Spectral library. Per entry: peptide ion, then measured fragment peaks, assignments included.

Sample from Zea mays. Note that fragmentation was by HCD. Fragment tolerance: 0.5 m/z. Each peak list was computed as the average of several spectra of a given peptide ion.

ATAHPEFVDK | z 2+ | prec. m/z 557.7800
1. '734.48': 999 "y6"
2. '353.28': 272 "a4"
3. '436.41': 271 "y7++"
4. '147.18': 268 "y1"
5. '381.27': 266 "b4"
6. '262.23': 259 "y2"
7. '735.46': 249 "y6 isotope"
8. '129.50': 220
9. '374.25': 176
10. '209.17': 170
11. '754.49': 166 "b7"
12. '588.40': 164
13. '853.54': 160 "b8"
14. '181.15': 144
15. '549.01': 140 "precursor-H2O++"
16. '227.17': 132 "b3-NH3"
17. '226.17': 131 "b3-H2O"
18. '508.38': 128 "y4"
19. '968.53': 120 "b9"
20. '473.33': 103
21. '155.10': 97 "b2-H2O"
22. '522.47': 97 "y9++"
23. '335.27': 95
24. '471.89': 92 "y8++"
25. '871.53': 91 "y7"
26. '136.07': 90
27. '130.26': 89
28. '164.10': 88
29. '942.51': 79 "y8"
30. '726.44': 72 "a7"
31. '361.27': 72 "y3"
32. '363.30': 71 "b4-H2O"
33. '607.41': 71 "b6"
34. '445.31': 70
35. '145.15': 66 "a2"
36. '716.48': 61 "y6-H2O"
37. '173.16': 60 "b2"
38. '755.46': 58 "b7 isotope"
39. '427.39': 56
40. '637.41': 52 "y5"
Assignment confidence: confident, 99%

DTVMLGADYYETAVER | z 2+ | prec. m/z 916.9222
1. '1273.67': 999 "y11"
2. '1274.66': 615 "y11 isotope"
3. '1386.76': 326 "y12"
4. '1030.57': 312 "y8"
5. '1145.59': 281 "y9"
6. '1387.76': 227 "y12 isotope"
7. '1275.68': 194
8. '1216.65': 184 "y10"
9. '867.51': 179 "y7"
10. '1031.57': 158 "y8 isotope"
11. '1146.59': 146 "y9 isotope"
12. '575.41': 134 "y5"
13. '199.14': 117 "b2-H2O"
14. '1517.80': 115 "y13"
15. '1217.66': 115 "y10 isotope"
16. '1518.82': 98 "y13 isotope"
17. '474.35': 65 "y4"
18. '245.11': 53
19. '1388.73': 47
20. '315.52': 37
21. '448.21': 35
22. '557.38': 28 "y5-H2O"
23. '532.39': 26 "a5"
24. '558.36': 17
Assignment confidence: confident, 99%